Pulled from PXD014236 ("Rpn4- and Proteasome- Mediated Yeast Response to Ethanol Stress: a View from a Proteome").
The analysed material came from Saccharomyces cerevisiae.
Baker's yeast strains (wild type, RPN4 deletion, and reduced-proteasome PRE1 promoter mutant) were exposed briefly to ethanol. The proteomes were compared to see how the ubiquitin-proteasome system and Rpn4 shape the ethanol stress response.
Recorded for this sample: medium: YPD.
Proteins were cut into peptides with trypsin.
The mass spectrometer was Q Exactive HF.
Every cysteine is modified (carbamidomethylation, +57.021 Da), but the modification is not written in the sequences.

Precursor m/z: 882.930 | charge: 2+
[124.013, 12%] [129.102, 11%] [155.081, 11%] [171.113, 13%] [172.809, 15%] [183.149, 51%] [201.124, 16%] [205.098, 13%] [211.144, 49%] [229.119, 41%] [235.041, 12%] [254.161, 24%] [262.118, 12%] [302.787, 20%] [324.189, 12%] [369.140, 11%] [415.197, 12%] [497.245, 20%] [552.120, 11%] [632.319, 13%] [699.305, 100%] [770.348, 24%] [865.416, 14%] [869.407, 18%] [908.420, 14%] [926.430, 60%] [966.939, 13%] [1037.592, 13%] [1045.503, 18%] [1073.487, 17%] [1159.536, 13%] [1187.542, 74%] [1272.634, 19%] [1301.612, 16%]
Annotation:
254.161 → b2
497.245 → b5
699.305 → b7
869.407 → b9
926.430 → b10
1187.542 → b13
908.420 → b10-18
155.081 → int(PG)
171.113 → int(IG)
201.124 → int(DI-28)
205.098 → int(GF)
229.119 → int(DI)
262.118 → int(GGF)
Ranking:
* RPGADSDIGGFGGLFDLA 90%
Modifications: none
Formula: C78H117N21O26
Calculated monoisotopic mass: 1763.8479 Da
Bond coverage: 6 of 17
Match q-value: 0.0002
Observed mass: 1763.845 Da
Specificity: one end was not made by the enzyme